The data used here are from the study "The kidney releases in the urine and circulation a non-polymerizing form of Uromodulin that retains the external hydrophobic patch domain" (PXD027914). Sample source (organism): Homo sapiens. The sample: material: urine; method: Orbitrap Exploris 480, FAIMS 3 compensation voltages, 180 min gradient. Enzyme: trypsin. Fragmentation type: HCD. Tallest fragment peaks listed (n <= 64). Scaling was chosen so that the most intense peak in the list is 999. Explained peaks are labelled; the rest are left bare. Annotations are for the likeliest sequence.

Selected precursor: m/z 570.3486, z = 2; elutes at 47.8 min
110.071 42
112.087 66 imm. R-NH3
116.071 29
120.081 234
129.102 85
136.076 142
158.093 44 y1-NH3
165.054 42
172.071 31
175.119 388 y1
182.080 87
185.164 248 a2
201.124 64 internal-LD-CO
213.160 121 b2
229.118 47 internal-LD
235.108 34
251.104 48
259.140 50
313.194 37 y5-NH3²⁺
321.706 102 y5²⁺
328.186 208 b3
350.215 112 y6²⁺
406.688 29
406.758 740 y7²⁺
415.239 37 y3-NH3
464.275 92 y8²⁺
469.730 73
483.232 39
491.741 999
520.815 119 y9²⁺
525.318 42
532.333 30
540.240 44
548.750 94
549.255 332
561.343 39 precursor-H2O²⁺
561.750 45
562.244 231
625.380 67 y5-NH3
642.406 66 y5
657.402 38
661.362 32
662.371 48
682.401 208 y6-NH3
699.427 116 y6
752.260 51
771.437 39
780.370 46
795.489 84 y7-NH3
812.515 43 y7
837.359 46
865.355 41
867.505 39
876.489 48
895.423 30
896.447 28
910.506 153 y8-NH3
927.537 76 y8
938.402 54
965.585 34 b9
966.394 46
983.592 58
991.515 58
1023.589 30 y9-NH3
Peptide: VLDLGPITRR - 0.99
Calculated monoisotopic mass: 1138.6822 Da
Explained intensity: 49%
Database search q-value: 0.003
Protein: Pancreatic secretory granule membrane major glycoprotein GP2 (GP2, P55259)
Protein positions: 494-503
Protein's organism: Homo sapiens
Measured neutral mass: 1138.683 Da
Order not shown by the fragments: P6-R9